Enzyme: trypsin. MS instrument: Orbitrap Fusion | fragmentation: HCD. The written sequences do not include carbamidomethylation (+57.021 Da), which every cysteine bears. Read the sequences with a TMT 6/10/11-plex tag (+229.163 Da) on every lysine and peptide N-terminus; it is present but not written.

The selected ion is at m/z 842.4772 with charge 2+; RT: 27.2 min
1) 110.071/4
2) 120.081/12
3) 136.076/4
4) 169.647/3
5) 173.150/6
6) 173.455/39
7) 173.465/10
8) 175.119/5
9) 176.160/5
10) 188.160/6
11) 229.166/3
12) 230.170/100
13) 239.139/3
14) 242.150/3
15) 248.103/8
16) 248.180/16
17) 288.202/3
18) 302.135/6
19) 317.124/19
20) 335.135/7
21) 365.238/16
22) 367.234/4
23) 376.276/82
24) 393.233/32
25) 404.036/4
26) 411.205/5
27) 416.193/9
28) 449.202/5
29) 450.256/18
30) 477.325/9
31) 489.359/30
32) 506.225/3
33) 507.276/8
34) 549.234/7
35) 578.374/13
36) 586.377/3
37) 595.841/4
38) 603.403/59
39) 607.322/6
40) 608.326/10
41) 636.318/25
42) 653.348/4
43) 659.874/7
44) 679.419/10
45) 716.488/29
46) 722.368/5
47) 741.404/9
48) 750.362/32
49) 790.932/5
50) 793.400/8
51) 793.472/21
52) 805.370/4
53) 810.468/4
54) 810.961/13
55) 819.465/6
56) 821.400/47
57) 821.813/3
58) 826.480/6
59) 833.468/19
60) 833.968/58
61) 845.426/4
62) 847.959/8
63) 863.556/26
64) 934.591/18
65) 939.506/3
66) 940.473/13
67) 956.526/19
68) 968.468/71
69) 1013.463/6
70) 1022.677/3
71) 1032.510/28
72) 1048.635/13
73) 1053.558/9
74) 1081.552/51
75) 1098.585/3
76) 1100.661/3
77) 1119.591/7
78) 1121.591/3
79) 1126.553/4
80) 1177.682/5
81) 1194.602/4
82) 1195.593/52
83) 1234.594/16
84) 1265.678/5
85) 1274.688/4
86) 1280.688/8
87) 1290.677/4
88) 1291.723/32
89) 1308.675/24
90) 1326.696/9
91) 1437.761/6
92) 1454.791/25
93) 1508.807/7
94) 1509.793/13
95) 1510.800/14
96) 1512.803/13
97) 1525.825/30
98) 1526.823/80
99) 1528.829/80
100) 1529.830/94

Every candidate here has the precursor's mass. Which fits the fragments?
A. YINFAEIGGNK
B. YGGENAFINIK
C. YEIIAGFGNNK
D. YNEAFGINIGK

Candidate B. The b and y ion matches total 4 for A, 19 for B, 5 for C and 8 for D.

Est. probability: 99%
Peak labels: cleaved tag (230.170); y1 (376.276); b7 (968.468); y3 (603.403); precursor-NH3++ (833.968); b9 (1195.593); b8 (1081.552); b6 (821.400); b5 (750.362); y10 (1291.723); b1 (393.233); y2 (489.359); y4 (716.488); y5 (863.556); b4 (636.318); b10 (1308.675); precursor-H2O++ (833.468); b2 (450.256); y6 (934.591); a1 (365.238); y7 (1048.635); a7 (940.473); imm. F (120.081); a4 (608.326); a8 (1053.558); a6 (793.400); b3 (507.276); a10 (1280.688); a5 (722.368); y8 (1177.682); imm. Y (136.076); y10-NH3 (1274.688); b10-H2O (1290.677); y3-NH3 (586.377)